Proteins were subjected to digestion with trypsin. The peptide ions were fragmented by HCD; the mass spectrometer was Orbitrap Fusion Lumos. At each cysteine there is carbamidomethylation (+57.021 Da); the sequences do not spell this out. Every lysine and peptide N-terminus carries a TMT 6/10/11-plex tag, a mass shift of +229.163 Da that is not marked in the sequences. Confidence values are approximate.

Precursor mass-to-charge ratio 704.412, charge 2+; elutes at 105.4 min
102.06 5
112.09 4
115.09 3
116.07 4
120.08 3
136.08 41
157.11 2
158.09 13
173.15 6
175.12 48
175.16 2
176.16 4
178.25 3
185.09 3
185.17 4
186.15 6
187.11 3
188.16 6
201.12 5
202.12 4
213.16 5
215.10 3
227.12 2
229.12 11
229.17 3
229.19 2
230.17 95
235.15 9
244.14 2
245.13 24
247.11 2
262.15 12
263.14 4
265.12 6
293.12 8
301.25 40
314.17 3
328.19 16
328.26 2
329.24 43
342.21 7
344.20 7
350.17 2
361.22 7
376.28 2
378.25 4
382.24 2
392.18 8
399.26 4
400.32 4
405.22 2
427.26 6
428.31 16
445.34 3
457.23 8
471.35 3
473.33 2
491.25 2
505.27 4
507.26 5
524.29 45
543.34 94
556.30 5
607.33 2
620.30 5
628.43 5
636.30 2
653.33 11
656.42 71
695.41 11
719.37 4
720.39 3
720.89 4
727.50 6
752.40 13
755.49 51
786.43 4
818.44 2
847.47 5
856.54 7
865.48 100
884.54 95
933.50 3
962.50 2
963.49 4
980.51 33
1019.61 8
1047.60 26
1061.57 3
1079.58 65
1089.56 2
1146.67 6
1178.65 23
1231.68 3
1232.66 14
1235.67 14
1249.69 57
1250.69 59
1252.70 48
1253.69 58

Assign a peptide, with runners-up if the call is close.
- VVDLVEYVSR | near certain, 99%

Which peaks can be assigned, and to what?
102.06: E immonium
112.09: R-NH3 immonium
136.08: Y immonium
157.11: y1-H2O+
158.09: y1-NH3+
175.12: y1+
185.17: int LV-CO
187.11: int VS
201.12: int DL-CO
213.16: int LV
215.10: int VD
229.12: int DL
230.17: cleaved tag
235.15: int YV-CO
244.14: y2-H2O+
245.13: y2-NH3+
262.15: y2+
263.14: int YV
265.12: int EY-CO
293.12: int EY
301.25: a1+
328.19: int VDL
329.24: b1+
342.21: int LVE
344.20: y3-NH3+
350.17: int YVS
361.22: y3+
392.18: int VEY
400.32: a2+
427.26: int VDLV
428.31: b2+
457.23: int DLVE
491.25: int VEYV
505.27: int LVEY
507.26: y4-NH3+
524.29: y4+
543.34: b3+
628.43: a4+
636.30: y5-NH3+
653.33: y5+
656.42: b4+
695.41: precursor-H2O++
727.50: a5+
752.40: y6+
755.49: b5+
847.47: y7-H2O+
856.54: a6+
865.48: y7+
884.54: b6+
962.50: y8-H2O+
963.49: y8-NH3+
980.51: y8+
1019.61: a7+
1047.60: b7+
1061.57: y9-H2O+
1079.58: y9+
1146.67: b8+

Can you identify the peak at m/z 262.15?
The m/z 262.15 peak is y2+, meaning the last 2 residues (SR), charge 1+.

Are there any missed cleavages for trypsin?
Zero missed sites.

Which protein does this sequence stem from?
Glyceraldehyde-3-phosphate dehydrogenase (Dhaf_2781, B8FX86), residues 323 to 332.